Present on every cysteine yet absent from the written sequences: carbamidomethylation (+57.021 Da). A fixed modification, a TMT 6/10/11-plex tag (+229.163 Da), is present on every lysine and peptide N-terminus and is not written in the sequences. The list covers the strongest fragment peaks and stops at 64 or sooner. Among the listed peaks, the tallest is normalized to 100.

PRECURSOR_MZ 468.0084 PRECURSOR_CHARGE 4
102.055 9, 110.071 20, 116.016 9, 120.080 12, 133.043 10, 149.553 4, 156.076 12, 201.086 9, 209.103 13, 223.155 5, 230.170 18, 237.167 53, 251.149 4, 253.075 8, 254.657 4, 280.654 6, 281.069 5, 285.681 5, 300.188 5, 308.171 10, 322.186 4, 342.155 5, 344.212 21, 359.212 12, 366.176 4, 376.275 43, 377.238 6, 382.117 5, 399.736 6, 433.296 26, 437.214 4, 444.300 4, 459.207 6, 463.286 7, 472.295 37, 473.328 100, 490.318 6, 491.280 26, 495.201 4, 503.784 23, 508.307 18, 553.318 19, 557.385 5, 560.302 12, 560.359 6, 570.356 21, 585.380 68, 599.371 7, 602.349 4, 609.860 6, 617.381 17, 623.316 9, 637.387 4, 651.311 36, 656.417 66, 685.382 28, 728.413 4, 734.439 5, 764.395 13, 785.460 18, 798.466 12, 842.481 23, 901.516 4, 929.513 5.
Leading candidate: NFCIVAHIDHGK - 99%
Molecular formula: C78[13C]8H135N21[15N]2O21S | Cleavages seen: 10 of 11 | Source protein: GTPase-like protein (CTHT_0046920, G0S9R9) | Organism: Chaetomium thermophilum | Precursor neutral mass: 1868.004 Da
Labelled peaks: y1 376.275, y2 433.296, y3 570.356, y3++ 285.681, y4 685.382, y5 798.466, y5++ 399.736, y7++ 503.784, y8++ 553.318, y9++ 609.860, b1 344.212, b2 491.280, b3 651.311, b4 764.395, a2 463.286, a3 623.316, internal VAH 308.171, internal AHI 322.186, internal HID 366.176, internal AHID 437.214, imm H 110.071, imm F 120.080, imm C(cam) 133.043, whole tag 230.170
Probably co-isolated: ELLAEGSPK (3+), giving b2 472.295, y2 473.328, y3 560.359, b3 585.380, y4 617.381, b4 656.417, b5 785.460, b6 842.481, b7 929.513

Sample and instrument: Sample species: Thermochaetoides thermophila. The sample: strain: CGMCC 3.17990; material: mycelium; medium: CCM medium; time: 3 days growth; temperature: 30, 50 and 55 °C mixed in one TMT set; fraction: 14. Protein cleavage by trypsin. MS2 spectra: HCD, acquired on Q Exactive Plus.